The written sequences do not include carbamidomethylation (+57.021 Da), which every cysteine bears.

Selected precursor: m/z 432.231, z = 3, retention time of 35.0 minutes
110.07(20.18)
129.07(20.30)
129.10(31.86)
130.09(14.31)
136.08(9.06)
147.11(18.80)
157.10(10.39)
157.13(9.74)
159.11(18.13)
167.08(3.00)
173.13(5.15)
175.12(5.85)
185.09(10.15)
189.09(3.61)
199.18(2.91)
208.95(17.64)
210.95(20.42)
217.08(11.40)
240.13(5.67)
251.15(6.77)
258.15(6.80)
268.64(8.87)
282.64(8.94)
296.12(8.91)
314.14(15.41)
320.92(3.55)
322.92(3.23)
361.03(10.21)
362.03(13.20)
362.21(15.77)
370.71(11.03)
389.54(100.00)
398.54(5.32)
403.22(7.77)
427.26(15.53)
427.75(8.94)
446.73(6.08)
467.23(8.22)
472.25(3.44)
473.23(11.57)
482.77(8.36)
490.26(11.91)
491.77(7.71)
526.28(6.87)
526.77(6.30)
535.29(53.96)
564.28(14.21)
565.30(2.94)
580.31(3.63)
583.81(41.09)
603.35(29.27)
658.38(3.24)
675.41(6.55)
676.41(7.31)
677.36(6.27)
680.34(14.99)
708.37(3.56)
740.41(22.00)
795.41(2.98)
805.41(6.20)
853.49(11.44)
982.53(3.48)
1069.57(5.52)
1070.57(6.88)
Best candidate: GAPSELHLQSQK (prob. 99%)
Modifications: none
Monoisotopic mass: 1293.6677 Da
Species: Homo sapiens
Order not shown by the fragments: G1-A2, S10-Q11
Peaks accounted for: 147.11 = y1, 362.21 = y3, 490.26 = y4, 603.35 = y5, 740.41 = y6, 370.71 = y6^2, 853.49 = y7, 982.53 = y8, 491.77 = y8^2, 1069.57 = y9, 535.29 = y9^2, 583.81 = y10^2, 389.54 = y10^3, 129.07 = b2, 403.22 = b8^2, 129.10 = y1-H2O, 130.09 = y1-NH3, 258.15 = y2-NH3, 473.23 = y4-NH3, 482.77 = y8-H2O^2, 526.28 = y9-H2O^2, 526.77 = y9-NH3^2, 157.10 = internal PS-CO, 167.08 = internal PS-H2O, 185.09 = internal PS, 189.09 = internal SE-CO, 217.08 = internal SE, 251.15 = internal LH, 296.12 = internal PSE-H2O, 314.14 = internal PSE, 467.23 = internal SELH, 564.28 = internal PSELH, 677.36 = internal PSELHL, 110.07 = imm H, 1070.57 = y9+i

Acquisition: The biological source of the sample is Homo sapiens. The technique used to fragment the peptides was HCD.